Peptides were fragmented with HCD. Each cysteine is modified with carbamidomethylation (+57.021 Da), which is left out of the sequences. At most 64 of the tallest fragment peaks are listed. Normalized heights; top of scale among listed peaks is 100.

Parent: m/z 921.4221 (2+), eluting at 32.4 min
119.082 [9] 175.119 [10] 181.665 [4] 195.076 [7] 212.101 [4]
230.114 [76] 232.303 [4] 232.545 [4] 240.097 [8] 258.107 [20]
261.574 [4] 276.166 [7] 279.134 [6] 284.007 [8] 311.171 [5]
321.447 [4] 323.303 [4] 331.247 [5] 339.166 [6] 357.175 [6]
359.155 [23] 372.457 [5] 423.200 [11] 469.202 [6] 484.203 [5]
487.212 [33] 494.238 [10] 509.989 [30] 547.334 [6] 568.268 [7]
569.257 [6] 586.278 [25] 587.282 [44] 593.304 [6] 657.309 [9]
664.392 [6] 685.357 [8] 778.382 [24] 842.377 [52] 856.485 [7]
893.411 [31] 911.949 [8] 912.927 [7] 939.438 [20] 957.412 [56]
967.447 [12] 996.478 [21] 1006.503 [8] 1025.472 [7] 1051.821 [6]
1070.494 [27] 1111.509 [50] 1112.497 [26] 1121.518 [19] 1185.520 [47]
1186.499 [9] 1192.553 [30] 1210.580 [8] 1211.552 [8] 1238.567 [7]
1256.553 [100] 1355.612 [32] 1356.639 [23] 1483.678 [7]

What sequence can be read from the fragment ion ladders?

Neutral mass 1840.830 Da (precursor m/z 921.4221, 2+).

y-ion series, C-terminus onward, starting at 19.018 (water plus a proton):
y1 175.119: +156.101 = R
y2 276.166: +101.047 = T
y3 423.200: +147.034 = M(+15.99)
y4 494.238: +71.038 = A
y ion 842.377: +348.139 = an unassigned stretch
y ion 957.412: +115.035 = D
y ion 1070.494: +113.082 = L/I
y ion 1256.553: +186.059 = maybe A + D, or E + G; order not shown
y ion 1355.612: +99.059 = V
y ion 1483.678: +128.066 = Q
MH+ exceeds the last y ion by 358.16, corresponding to an unassigned stretch

For the b series, read from the N-terminus and start from a proton (1.007):
b2 230.114: +229.107 = maybe Q + T; order not shown
b3 359.155: +129.041 = E
b4 487.212: +128.057 = Q
b5 586.278: +99.066 = V
b6 657.309: +71.031 = A
b ion 1185.520: +528.211 = an unassigned stretch

b 657.309 plus y 1070.494 differs from the neutral mass plus two protons by 115.04 = D
b 1185.520 plus y 842.377 differs from the neutral mass plus two protons by 185.05 = an unassigned stretch
b 1185.520 plus y 494.238 differs from the neutral mass plus two protons by 163.09 = Y

Combined: [229.107]EQVADLD[185.05]YAM(+15.99)TR. These steps give only the mass of each gap. Any L could be I.

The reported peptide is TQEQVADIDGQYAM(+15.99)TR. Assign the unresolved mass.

- TQ: calculated 229.106, observed 229.107
- GQ: calculated 185.080, observed 185.05
Calculated mass 1840.826 Da; observed 1840.830 Da.

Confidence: very high
Peak labels: 175.119 [y1]; 276.166 [y2]; 423.200 [y3]; 494.238 [y4]; 842.377 [y7]; 957.412 [y8]; 1070.494 [y9]; 1256.553 [y11]; 1355.612 [y12]; 1483.678 [y13]; 230.114 [b2]; 359.155 [b3]; 487.212 [b4]; 586.278 [b5]; 657.309 [b6]; 1185.520 [b11]; 593.304 [y5-CH4SO]; 778.382 [y7-CH4SO]; 893.411 [y8-CH4SO]; 1121.518 [y10-CH4SO]; 1192.553 [y11-CH4SO]; 212.101 [b2-H2O]; 469.202 [b4-H2O]; 568.268 [b5-H2O]; 569.257 [b5-NH3]; 240.097 [internal QE-H2O]; 258.107 [internal QE]; 339.166 [internal EQV-H2O]; 357.175 [internal EQV]